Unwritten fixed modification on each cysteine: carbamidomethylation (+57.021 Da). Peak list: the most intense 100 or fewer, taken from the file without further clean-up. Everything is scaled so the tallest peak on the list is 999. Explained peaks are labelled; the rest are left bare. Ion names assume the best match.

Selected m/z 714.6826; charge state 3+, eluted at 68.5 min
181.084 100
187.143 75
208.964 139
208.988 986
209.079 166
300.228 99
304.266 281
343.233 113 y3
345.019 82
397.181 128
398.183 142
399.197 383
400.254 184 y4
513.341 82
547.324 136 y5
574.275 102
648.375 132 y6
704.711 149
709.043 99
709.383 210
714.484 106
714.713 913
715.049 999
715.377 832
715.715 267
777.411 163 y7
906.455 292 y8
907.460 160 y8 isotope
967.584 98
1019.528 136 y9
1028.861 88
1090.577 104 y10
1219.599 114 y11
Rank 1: ETDVSFMIEALEETFGPVK
Chance of being right: 99%
Modified residues: none
Monoisotopic mass: 2141.0238 Da
Precursor mass error: +1.0 ppm
Explained intensity: 19%
Cleavages seen: 9 of 18
Organism: Toxoplasma gondii
Order not fixed by the main ion series: E1-I8, P17-K19

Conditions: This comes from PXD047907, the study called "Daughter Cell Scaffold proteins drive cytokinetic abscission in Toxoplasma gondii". The sample analysed here came from Toxoplasma gondii GT1. The study characterises Daughter Cell Scaffold proteins (DCS1, DCS2, PP2A-B2/DCS3) needed for cytokinetic abscission in Toxoplasma gondii tachyzoites. HA-tagged auxin-degradable strains and the parental Tir1 strain were used in anti-HA co-immunoprecipitations, with input and bound fractions analysed by mass spectrometry to find interacting partners. Sample details: material: tachyzoites. Enzymatic digestion was performed using trypsin. What were the spectra measured on? Q Exactive.